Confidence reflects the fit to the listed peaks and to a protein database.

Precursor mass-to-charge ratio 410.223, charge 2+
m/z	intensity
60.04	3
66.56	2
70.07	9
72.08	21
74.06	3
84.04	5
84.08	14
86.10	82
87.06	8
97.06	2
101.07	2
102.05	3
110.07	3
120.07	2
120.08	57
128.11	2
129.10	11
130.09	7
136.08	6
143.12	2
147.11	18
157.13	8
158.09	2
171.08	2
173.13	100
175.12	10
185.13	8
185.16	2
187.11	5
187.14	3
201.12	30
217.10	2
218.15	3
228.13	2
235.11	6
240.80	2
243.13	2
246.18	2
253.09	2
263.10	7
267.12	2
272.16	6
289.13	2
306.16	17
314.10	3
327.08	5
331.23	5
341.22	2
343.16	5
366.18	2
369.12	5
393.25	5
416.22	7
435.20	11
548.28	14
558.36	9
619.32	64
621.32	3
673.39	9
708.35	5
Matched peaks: 175.12 is y1, 306.16 is y2, 435.20 is y3, 548.28 is y4, 619.32 is y5, 201.12 is b2, 272.16 is b3, 158.09 is y1-17, 289.13 is y2-17, 60.04 is a1, 173.13 is a2, 157.13 is int LA-28, 185.13 is int LA, 243.13 is int LE, 84.04 is immonium E-18, 86.10 is immonium L/I, 102.05 is immonium E
Possible identities:
* SLALEMR (confidence 0.99)
PTMs: none
Share of listed intensity explained: 57%
Species: Saccharomyces cerevisiae

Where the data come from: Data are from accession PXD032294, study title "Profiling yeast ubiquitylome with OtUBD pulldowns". Source organism: Saccharomyces cerevisiae. The sample: material: whole cell lysate, affinity pulldown eluate; medium: YPD; time: mid-exponential phase. The digestion used trypsin. Instrument: Q Exactive.